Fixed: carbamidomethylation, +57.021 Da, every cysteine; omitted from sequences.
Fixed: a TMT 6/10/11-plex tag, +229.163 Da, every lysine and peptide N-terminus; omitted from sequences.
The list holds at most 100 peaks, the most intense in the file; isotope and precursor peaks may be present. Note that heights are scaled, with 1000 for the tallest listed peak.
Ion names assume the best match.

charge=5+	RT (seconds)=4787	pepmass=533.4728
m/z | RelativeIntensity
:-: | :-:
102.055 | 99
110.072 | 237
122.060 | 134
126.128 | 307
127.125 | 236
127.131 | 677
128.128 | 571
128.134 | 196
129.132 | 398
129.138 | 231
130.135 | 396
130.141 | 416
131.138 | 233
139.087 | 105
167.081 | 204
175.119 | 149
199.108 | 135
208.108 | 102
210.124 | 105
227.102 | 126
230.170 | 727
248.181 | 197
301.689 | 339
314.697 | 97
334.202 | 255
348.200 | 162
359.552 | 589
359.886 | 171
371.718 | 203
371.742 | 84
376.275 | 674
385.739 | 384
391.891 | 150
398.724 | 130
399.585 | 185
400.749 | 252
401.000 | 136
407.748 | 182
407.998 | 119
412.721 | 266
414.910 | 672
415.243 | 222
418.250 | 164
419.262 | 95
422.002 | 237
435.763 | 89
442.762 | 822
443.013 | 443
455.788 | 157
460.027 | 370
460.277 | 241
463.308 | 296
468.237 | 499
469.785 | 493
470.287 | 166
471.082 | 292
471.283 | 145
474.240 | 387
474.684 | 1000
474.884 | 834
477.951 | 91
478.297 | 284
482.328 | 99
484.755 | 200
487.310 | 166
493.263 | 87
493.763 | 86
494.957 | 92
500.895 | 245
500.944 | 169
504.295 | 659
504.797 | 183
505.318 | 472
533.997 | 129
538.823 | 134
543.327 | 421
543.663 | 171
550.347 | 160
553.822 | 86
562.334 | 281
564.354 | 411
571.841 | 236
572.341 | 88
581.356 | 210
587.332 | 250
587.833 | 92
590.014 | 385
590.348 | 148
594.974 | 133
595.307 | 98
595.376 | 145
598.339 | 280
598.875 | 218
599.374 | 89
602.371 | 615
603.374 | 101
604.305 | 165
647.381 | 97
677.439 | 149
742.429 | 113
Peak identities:
376.275 y1 +K
505.318 y2 +E
602.371 y3 +P
301.689 y3++
385.739 b5++
469.785 b7++ +PA
487.310 y2-H2O
742.429 y5-H3PO4
371.718 y5-H3PO4++
550.347 y6-H3PO4++
598.875 y7-H3PO4++
482.328 b2-NH3
504.295 b8-H3PO4++
102.055 E immonium
230.170 whole tag
126.128 reporter ion
127.125 reporter ion
127.131 reporter ion
128.128 reporter ion
128.134 reporter ion
129.132 reporter ion
129.138 reporter ion
130.135 reporter ion
130.141 reporter ion
131.138 reporter ion
470.287 b7++ iso1
504.797 b8-H3PO4++ iso1
599.374 y7-H3PO4++ iso1
603.374 y3 iso1
Best hit: RLPSSPAS[+79.9663]PS[+79.9663]PKGT[+79.9663]PEK (prob. 98%)
Molecular formula: C99[13C]12H189N25[15N]3O40P3; Explained intensity: 37%; Backbone bonds with an ion: 5 of 16; From protein: Band 4.1-like protein 1 (Epb41l1, Q9Z2H5)

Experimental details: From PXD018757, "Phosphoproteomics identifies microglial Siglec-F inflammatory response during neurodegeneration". The sample was obtained from Mus musculus. Conditions of this sample: method: TMT labelled, phosphopeptide enrichment, LC-MS/MS. Protease: trypsin. Spectra were acquired by HCD fragmentation.